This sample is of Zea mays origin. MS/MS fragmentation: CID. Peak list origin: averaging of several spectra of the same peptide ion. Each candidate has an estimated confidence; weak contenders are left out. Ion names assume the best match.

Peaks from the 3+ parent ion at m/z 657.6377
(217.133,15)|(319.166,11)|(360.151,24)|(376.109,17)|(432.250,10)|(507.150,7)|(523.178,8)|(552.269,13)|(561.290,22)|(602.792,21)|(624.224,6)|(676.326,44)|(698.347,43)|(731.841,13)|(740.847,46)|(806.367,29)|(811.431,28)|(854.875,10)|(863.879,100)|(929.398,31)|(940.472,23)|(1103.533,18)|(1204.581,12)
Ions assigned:
217.133: a2
319.166: y3
360.151: b3
376.109: int. DME
432.250: y4
507.150: int. MDME
523.178: int. DMEF
552.269: y9^2
561.290: y5
602.792: y10^2
676.326: y11^2
698.347: y6
731.841: y12-18^2
740.847: y12^2
806.367: y13^2
811.431: y7
854.875: y14-18^2
863.879: y14^2
929.398: y15^2
940.472: y8
1103.533: y9
1204.581: y10
Assignment: LMDMEFTYELHELSGR (prob. 0.99)
Elemental formula: C86H131N21O28S2 | Calculated monoisotopic mass: 1969.8914 Da | Intensity explained: 99% | Bonds covered: 13 of 15 | Residues whose order the peaks leave open: S14-R16